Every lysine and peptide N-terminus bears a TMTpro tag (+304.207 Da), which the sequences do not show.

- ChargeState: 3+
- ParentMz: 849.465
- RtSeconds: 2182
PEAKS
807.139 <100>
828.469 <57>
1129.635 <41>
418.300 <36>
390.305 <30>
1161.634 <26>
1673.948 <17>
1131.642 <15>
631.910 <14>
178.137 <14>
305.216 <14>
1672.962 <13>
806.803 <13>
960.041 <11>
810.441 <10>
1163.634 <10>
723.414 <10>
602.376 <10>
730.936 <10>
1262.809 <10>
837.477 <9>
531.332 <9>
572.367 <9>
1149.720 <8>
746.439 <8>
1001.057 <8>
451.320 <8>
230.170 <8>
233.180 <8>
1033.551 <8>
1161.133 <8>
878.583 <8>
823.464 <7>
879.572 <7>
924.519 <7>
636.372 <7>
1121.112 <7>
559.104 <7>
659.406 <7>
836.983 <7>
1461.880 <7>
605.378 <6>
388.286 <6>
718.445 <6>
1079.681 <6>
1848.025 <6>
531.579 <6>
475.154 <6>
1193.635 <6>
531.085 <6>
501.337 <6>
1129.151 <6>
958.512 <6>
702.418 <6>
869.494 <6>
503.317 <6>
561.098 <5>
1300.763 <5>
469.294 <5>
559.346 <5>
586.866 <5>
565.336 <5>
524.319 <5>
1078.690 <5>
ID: IM[Oxidation]ASSPDM[Oxidation]DLATVSALRK
Estimated probability: 98%
Elemental formula: C96[13C]14H190N24[15N]4O35S2
Theoretical neutral mass: 2545.3741 Da
Explained intensity: 29%
Bond coverage: 10 of 17
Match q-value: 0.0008
Measured neutral mass: 2545.373 Da
Residues whose order the peaks leave open: P6-D9, T12-V13, S14-R17
Annotation:
tag ion: 305.216
a1: 390.305
b1: 418.300
y1: 451.320
internal PDM[Oxidation]D: 475.154
b2-CH4SO: 501.337
y7-NH3^2: 531.332
b2: 565.336
y9^2: 631.910
b3: 636.372
b4-CH4SO: 659.406
b4: 723.414
b5-CH4SO: 746.439
b5: 810.441
y5: 878.583
b7-CH4SO: 958.512
y7: 1078.690
y8: 1149.720
y9: 1262.809
y13-CH4SO: 1672.962

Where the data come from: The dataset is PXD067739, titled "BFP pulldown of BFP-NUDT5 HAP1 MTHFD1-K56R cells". Material from Homo sapiens was analysed. BFP immunoprecipitation, FASP digestion, TMT labelling, pooling, high-pH fractionation into six fractions; nanoLC C18 30 min gradient on Orbitrap Fusion Lumos, DDA with HCD MS2 and a targeted inclusion list. Conditions of this sample: strain: HAP1; material: cells; genotype: MTHFD1 K56R; extract: BFP pulldown. Enzymatic digestion was performed using trypsin. Setup: Orbitrap Fusion Lumos, HCD.